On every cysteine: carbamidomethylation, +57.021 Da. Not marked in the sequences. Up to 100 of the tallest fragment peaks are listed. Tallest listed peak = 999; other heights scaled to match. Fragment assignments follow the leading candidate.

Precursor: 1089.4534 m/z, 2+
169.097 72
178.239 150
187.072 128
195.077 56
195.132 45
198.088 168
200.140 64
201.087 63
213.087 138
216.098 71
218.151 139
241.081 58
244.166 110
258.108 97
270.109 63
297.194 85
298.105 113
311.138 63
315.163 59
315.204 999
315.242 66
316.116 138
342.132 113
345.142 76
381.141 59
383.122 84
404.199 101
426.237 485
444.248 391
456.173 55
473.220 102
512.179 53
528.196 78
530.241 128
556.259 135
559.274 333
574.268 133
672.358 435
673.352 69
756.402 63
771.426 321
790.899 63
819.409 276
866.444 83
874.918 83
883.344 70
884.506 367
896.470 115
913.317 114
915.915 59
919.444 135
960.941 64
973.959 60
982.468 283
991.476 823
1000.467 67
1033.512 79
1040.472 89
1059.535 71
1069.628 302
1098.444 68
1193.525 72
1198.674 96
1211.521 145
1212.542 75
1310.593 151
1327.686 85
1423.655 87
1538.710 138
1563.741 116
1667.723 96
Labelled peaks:
* 169.097 = int(PA)
* 187.072 = int(EG)
* 198.088 = b3-H2O
* 200.140 = y2-H2O
* 201.087 = int(AE)
* 216.098 = b3
* 218.151 = y2
* 258.108 = int(AEG)
* 297.194 = y3-H2O
* 298.105 = int(EEG-H2O)
* 315.204 = y3
* 316.116 = int(EEG)
* 342.132 = int(DEP)
* 345.142 = b4
* 426.237 = y4-H2O
* 444.248 = y4
* 559.274 = y5
* 672.358 = y6
* 771.426 = y7
* 884.506 = y8
* 1040.472 = parent-H3PO4^2
* 1069.628 = y10
* 1198.674 = y11
Shortlist:
1. GSAEGS(+79.97)S(+79.97)DEEGKLVIDEPAK - 98%
Share of listed intensity explained: 49% | Protein's organism: Mus musculus

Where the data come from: Sample organism: Mus musculus. Recorded for this sample: strain: C57; material: sensorimotor cortex homogenate; treatment: alpha-synuclein preformed fibrils; time: 3 months post-injection; extract: phosphopeptide enrichment (PolyMAC). The digestion used trypsin. The peptide ions were fragmented by HCD; the mass spectrometer was Orbitrap Fusion Lumos.